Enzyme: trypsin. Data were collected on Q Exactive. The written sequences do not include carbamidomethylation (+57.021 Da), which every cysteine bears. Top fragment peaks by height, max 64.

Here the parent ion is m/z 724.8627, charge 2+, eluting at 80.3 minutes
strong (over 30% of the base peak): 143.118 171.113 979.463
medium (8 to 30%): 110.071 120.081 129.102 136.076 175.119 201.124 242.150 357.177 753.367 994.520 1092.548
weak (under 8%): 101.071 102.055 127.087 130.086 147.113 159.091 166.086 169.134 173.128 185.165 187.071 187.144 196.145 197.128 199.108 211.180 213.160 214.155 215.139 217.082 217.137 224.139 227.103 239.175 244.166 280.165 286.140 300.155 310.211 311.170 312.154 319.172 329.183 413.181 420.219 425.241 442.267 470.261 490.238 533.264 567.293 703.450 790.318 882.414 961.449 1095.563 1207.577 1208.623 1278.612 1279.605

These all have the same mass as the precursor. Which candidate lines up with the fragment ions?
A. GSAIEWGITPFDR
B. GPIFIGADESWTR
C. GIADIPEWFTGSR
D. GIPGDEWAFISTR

C, peptide GIADIPEWFTGSR.

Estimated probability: 99%
Marked peaks:
102.055  imm E
120.081  imm F
143.118  a2
159.091  imm W
171.113  b2
175.119  y1
187.071  AD internal
199.108  PE-CO internal
214.155  a3
224.139  b3-H2O
227.103  PE internal
242.150  b3
300.155  IAD internal
319.172  y3
329.183  a4
357.177  b4
413.181  PEW internal
420.219  y4
442.267  a5
470.261  b5
490.238  y8++
567.293  y5
753.367  y6
882.414  y7
961.449  y8-H2O
979.463  y8
1092.548  y9
1207.577  y10
1278.612  y11
1279.605  y11 13C